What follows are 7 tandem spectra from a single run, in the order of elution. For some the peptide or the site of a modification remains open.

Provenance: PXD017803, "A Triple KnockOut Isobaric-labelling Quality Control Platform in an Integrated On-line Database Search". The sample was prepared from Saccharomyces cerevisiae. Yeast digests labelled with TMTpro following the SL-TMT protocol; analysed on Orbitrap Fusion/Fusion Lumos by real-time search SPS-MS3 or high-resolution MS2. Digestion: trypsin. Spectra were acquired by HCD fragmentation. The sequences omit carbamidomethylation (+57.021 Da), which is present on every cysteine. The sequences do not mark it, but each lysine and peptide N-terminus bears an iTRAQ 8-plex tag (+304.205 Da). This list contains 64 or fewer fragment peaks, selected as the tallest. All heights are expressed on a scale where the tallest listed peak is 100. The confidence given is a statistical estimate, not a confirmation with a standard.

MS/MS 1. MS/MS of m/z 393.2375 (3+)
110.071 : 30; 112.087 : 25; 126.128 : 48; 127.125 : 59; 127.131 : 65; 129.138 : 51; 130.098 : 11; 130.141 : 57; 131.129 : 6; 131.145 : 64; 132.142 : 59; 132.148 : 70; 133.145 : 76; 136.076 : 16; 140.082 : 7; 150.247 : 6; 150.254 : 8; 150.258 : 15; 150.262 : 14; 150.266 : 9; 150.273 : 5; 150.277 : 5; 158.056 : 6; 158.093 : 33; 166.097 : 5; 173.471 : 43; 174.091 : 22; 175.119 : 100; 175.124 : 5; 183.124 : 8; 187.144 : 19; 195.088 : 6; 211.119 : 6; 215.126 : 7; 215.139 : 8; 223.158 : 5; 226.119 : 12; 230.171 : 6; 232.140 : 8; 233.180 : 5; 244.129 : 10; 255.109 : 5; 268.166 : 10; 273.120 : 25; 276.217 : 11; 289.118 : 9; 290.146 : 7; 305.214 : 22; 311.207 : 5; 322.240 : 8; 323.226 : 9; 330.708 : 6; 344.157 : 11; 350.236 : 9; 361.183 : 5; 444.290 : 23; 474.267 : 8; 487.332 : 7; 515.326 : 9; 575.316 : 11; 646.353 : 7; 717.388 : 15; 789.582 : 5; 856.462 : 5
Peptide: RAATLADR
Chance of being right: 98%
Molecular formula: C42[13C]7H88N17[15N]O15 | Share of listed intensity explained: 22% | Residues the ladder does not order: none
Identified fragments: 112.087: imm R-NH3, 158.093: y1-NH3, 175.119: y1, 273.120: y2-NH3, 290.146: y2, 305.214: tag ion, 344.157: y3-NH3, 361.183: y3, 474.267: y4, 515.326: b2-NH3, 575.316: y5, 646.353: y6, 717.388: y7

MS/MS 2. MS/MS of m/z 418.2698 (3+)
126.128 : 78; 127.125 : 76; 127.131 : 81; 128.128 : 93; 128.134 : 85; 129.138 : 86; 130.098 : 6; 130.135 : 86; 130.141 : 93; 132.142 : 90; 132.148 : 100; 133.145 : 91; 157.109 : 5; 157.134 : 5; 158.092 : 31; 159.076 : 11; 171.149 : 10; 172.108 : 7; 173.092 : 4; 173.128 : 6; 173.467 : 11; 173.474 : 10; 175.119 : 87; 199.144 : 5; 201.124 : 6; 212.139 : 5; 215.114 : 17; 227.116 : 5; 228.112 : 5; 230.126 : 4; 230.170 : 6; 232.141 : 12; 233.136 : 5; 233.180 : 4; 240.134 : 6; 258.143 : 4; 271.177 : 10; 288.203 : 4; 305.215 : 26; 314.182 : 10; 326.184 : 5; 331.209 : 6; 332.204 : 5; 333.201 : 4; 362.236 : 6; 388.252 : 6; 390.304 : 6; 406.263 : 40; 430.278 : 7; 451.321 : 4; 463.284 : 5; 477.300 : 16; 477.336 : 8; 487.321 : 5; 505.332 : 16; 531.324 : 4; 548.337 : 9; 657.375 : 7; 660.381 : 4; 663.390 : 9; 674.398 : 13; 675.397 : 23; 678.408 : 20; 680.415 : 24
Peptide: no reliable match

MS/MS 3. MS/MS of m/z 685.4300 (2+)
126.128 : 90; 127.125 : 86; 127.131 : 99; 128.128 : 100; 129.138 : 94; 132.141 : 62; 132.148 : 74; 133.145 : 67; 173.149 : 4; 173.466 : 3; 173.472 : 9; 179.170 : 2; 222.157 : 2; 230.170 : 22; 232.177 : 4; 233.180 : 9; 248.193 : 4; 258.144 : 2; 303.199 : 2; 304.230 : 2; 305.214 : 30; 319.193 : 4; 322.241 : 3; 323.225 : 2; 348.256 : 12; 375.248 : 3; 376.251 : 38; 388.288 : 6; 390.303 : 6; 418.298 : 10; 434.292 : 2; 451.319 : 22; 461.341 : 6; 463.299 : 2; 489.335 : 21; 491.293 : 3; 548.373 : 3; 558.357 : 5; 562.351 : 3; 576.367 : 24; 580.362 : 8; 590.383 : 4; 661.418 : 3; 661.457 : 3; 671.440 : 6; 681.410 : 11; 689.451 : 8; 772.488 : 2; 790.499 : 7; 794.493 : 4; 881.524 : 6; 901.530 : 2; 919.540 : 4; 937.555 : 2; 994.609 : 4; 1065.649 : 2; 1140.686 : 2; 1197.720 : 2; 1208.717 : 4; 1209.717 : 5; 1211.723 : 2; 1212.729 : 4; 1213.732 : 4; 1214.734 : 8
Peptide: ALSLTEK
Chance of being right: 90%
Molecular formula: C47[13C]14H108N14[15N]2O18 | Share of listed intensity explained: 22% | Residues the ladder does not order: none
Identified fragments: 305.214: tag ion, 348.256: a1, 376.251: b1, 434.292: y1-NH3, 451.319: y1, 461.341: a2, 489.335: b2, 548.373: a3, 558.357: b3-H2O, 562.351: y2-H2O, 576.367: b3, 580.362: y2, 661.457: a4, 671.440: b4-H2O, 681.410: y3, 689.451: b4, 772.488: b5-H2O, 790.499: b5, 794.493: y4, 881.524: y5, 901.530: b6-H2O, 919.540: b6, 994.609: y6

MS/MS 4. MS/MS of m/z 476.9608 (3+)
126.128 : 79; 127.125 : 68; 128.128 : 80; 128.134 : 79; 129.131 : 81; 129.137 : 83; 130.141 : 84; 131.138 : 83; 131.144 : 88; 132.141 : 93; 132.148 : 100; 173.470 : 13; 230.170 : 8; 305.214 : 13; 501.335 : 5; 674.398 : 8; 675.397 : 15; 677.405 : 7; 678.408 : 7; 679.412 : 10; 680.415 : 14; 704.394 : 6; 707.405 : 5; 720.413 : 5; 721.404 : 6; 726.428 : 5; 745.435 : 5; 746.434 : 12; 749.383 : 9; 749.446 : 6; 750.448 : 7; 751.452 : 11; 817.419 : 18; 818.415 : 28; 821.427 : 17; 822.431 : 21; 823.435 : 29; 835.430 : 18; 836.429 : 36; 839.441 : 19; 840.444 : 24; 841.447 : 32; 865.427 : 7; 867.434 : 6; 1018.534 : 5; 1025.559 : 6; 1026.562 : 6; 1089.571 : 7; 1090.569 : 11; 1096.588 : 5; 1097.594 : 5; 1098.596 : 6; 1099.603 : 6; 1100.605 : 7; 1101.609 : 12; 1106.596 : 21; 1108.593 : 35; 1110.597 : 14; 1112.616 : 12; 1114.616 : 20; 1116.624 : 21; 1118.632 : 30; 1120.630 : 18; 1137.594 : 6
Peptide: unknown

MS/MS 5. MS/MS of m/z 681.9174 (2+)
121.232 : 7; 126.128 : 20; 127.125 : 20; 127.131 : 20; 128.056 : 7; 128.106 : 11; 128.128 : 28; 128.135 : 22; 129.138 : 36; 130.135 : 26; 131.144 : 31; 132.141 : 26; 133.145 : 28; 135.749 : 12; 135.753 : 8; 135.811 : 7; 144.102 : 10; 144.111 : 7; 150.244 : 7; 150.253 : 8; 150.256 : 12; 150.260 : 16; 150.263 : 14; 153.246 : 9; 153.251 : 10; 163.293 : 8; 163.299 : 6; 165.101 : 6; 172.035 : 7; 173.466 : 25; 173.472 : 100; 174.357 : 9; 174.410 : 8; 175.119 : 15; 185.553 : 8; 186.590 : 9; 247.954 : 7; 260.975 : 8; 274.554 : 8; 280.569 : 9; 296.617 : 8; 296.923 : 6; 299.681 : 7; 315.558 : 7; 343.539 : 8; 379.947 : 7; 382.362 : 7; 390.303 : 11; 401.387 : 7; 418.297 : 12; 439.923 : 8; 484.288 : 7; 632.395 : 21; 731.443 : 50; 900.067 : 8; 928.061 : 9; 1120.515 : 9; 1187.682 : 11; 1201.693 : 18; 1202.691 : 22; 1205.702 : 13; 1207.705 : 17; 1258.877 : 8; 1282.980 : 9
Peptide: unassigned

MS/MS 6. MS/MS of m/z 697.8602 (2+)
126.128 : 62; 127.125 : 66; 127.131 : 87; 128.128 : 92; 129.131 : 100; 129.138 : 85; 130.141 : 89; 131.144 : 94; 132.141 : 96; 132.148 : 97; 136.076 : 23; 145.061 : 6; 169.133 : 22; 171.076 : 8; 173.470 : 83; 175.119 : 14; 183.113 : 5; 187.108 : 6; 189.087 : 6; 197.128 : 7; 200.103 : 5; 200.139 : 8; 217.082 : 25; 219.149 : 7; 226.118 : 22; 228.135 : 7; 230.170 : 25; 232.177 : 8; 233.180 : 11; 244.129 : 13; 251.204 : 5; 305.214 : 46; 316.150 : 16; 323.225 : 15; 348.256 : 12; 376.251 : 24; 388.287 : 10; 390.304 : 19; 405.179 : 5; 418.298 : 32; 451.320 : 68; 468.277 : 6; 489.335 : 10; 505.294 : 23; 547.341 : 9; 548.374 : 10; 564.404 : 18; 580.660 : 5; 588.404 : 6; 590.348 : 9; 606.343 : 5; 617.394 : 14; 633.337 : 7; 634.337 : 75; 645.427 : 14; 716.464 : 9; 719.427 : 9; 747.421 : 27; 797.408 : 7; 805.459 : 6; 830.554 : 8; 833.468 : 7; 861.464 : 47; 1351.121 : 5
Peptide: no confident match

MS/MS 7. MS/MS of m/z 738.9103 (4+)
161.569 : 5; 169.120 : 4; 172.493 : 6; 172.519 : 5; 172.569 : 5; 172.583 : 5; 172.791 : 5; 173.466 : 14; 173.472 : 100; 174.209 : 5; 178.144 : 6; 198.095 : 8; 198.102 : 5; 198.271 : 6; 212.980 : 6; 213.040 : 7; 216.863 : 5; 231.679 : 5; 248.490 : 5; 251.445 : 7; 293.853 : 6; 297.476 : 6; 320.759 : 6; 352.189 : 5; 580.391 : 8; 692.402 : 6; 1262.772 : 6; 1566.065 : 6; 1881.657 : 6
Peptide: YVSFLFVPYTVLLANCM[+15.9949]IRLGR
Chance of being right: 60%
Identified fragments: -